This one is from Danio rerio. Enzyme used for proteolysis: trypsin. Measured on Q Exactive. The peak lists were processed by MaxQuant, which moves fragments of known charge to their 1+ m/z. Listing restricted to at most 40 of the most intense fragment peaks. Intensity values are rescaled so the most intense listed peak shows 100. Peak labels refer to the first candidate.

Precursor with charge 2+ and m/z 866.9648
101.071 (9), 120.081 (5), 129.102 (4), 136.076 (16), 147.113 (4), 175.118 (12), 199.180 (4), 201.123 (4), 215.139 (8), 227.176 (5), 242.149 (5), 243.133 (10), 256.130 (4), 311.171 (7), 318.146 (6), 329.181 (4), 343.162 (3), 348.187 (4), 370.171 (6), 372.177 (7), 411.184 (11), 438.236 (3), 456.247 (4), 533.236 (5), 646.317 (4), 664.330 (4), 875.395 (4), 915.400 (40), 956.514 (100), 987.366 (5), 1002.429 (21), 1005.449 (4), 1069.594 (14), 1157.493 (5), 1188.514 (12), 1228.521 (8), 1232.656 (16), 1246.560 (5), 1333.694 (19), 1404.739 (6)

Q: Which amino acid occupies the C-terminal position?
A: That is arginine (R).

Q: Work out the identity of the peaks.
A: 175.118 y(1)+, 956.514 y(8)+, 1069.594 y(9)+, 1232.656 y(10)+, 1333.694 y(11)+, 1404.739 y(12)+, 201.123 b(2)+, 329.181 b(3)+, 664.330 b(6)+, 311.171 b(3)-H2O+, 646.317 b(6)-H2O+, 343.162 internal QDV, 456.247 internal QDVL, 101.071 Q immonium, 136.076 Y immonium

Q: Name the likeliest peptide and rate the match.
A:
* ISQATYIPTQQDVLR: 99%

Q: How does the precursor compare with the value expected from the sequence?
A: The calculated m/z equals 866.9651; accordingly, the error equals -0.3 ppm.

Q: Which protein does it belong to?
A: Guanine nucleotide-binding protein G(i) subunit alpha-1 (gnai1, Q7T3D3), residues 162 to 176.

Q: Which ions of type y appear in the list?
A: y1, y8, y9, y10, y11 and y12.

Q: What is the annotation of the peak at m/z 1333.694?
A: The peak at m/z 1333.694 is assigned to y(11)+, which represents the last 11 residues (TYIPTQQDVLR), charge 1+.